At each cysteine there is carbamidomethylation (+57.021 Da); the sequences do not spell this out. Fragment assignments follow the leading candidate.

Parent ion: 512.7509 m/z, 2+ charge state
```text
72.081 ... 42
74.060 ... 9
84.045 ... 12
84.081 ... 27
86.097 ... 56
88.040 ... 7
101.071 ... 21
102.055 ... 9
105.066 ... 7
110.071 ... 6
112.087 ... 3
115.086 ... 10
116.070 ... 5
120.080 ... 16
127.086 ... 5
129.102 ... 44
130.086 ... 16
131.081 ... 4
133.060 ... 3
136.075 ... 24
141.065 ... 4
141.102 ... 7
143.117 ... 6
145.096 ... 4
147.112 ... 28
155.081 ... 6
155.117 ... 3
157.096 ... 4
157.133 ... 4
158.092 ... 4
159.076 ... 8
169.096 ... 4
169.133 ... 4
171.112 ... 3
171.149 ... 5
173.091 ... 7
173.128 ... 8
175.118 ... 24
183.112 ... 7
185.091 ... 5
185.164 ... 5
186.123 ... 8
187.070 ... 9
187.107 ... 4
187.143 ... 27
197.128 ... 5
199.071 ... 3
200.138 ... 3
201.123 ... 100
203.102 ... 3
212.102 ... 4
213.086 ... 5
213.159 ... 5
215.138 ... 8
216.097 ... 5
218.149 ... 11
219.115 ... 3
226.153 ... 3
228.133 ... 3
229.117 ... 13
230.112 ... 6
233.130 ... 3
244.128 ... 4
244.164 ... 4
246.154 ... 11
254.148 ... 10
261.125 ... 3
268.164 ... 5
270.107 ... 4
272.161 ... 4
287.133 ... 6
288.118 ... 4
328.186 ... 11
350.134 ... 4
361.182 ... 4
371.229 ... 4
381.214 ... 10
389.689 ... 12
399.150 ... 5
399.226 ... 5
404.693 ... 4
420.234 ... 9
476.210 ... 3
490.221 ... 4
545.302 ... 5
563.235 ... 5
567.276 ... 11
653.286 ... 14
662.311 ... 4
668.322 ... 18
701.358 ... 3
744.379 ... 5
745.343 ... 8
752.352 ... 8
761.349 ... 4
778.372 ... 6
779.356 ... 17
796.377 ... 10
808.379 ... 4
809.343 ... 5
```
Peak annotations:
147.112 y1 +K
218.149 y2 +A
381.214 y3 +Y
567.276 y5 +GE
668.322 y6 +T
796.377 y7 +Q
229.117 b2 +DI
129.102 y1-H2O
130.086 y1-NH3
200.138 y2-H2O
778.372 y7-H2O
779.356 y7-NH3
389.689 y7-H2O^2
88.040 a1
201.123 a2
270.107 int TGE-H2O
287.133 int QTG
288.118 int TGE
350.134 int GEY
74.060 imm(T)
84.045 imm(E-H2O)
84.081 imm(K-NH3)
86.097 imm(L/I)
101.071 imm(Q)
102.055 imm(E)
136.075 imm(Y)
Candidate sequences: {"DIQTGEYAK": 0.98}
Mass error: -0.0 ppm; Backbone bonds with an ion: 6 of 8; Precursor neutral mass: 1023.487 Da; Order taken from the database: D1-I2, G5-E6

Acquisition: Proteolysis was carried out with trypsin. Fragmentation: HCD; instrument: Q Exactive Plus.